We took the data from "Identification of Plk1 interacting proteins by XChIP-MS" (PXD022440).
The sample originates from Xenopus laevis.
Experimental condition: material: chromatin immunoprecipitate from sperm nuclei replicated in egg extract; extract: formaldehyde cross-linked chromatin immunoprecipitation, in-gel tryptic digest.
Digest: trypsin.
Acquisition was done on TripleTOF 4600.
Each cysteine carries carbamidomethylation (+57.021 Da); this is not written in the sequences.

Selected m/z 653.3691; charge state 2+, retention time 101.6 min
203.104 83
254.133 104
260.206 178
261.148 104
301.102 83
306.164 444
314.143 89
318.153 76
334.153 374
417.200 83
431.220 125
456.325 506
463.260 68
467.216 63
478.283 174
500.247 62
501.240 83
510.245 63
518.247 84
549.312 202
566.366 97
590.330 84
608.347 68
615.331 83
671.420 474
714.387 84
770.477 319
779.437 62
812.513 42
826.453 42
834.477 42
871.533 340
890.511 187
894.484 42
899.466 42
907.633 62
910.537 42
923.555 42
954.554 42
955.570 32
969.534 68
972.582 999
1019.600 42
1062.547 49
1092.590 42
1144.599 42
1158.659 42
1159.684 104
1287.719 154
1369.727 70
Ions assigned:
203.104 TT internal
306.164 a2
334.153 b2
417.200 b3-H2O
456.325 y4
478.283 y9-NH3^2
518.247 b4-H2O
671.420 y6
770.477 y7
871.533 y8
954.554 y9-H2O
955.570 y9-NH3
972.582 y9
1158.659 y10
Proposed peptide: FWTTVSQPVLK, 99%
Molecular formula: C63H96N14O16
Calculated mass: 1304.7129 Da
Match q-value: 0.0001
Protein's organism: Xenopus laevis